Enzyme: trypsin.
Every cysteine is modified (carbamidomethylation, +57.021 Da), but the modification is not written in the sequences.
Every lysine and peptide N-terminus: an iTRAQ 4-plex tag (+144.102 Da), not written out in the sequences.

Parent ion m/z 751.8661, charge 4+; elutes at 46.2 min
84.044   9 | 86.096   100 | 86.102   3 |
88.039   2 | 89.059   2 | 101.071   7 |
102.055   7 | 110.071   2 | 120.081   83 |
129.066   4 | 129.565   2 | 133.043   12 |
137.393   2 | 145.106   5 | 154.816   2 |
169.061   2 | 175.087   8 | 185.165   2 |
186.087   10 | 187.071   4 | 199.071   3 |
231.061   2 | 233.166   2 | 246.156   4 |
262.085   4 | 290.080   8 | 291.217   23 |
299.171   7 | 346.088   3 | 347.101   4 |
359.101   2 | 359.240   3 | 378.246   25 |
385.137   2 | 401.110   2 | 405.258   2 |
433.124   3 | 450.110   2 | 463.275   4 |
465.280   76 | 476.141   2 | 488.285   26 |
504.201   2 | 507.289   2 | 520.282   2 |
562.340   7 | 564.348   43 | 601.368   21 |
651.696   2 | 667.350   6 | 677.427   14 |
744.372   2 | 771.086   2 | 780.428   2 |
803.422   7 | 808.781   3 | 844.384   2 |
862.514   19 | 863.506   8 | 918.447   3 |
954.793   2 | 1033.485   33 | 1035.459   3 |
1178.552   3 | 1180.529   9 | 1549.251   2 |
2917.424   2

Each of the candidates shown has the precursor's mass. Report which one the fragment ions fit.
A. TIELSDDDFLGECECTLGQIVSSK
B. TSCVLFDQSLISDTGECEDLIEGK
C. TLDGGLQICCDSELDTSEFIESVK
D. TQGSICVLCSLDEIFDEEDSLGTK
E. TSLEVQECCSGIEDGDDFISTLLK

A, which is TIELSDDDFLGECECTLGQIVSSK. How many b and y ions does each candidate match? 14 for A, 2 for B, 3 for C, 2 for D and 2 for E.

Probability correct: 99%
Marked peaks: 291.22: y1 +K, 378.25: y2 +S, 465.28: y3 +S, 564.35: y4 +V, 677.43: y5 +I, 862.51: y7 +GQ, 246.16: b1 +T, 359.24: b2 +I, 488.29: b3 +E, 601.37: b4 +L, 803.42: b6 +SD, 918.45: b7 +D, 1033.49: b8 +D, 1180.53: b9 +F, 169.06: internal GE-H2O, 186.09: internal GQ, 187.07: internal GE, 231.06: internal DD, 262.09: internal CT, 290.08: internal EC, 299.17: internal LGQ, 346.09: internal DDD, 347.10: internal GEC, 450.11: internal CEC, 476.14: internal GECE, 84.04: E-H2O immonium, 86.10: L/I immonium, 88.04: D immonium, 101.07: Q immonium, 102.06: E immonium, 120.08: F immonium, 133.04: C(cam) immonium